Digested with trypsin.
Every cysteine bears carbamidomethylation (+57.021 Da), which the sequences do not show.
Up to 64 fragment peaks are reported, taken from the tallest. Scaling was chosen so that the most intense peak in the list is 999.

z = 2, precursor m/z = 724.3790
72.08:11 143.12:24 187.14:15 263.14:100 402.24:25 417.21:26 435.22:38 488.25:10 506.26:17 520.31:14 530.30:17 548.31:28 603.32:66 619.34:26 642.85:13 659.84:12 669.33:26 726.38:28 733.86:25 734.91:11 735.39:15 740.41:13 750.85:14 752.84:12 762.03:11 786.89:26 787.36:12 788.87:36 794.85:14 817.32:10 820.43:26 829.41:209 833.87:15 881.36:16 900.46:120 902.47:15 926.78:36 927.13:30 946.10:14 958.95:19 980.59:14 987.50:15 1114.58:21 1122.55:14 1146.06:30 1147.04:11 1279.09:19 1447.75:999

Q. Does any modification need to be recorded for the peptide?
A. None to report.

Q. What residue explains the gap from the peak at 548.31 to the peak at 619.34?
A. A difference of 71.03 is observed; it matches alanine (A), residue mass 71.04.

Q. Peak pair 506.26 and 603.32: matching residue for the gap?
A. The spacing of 97.06 matches proline (P), whose residue mass is 97.05.

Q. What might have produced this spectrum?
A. LGYTIAPEPVMEK
Estimated probability: 0.99
Alternatives: none found

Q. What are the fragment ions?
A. 143.12 (a2), 417.21 (b4-H2O), 435.22 (b4), 488.25 (y4-H2O), 506.26 (y4), 520.31 (a5), 530.30 (b5-H2O), 548.31 (b5), 603.32 (y5), 619.34 (b6), 829.41 (y7), 900.46 (y8), 1114.58 (y10), 1447.75 (prec)

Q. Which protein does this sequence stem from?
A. 2-aminoadipate transaminase (CSP5_0530, A0A1N5TC93), residues 249 to 261; it is shared, with other genes numbering 1.

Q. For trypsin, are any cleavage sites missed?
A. Missed sites: 0.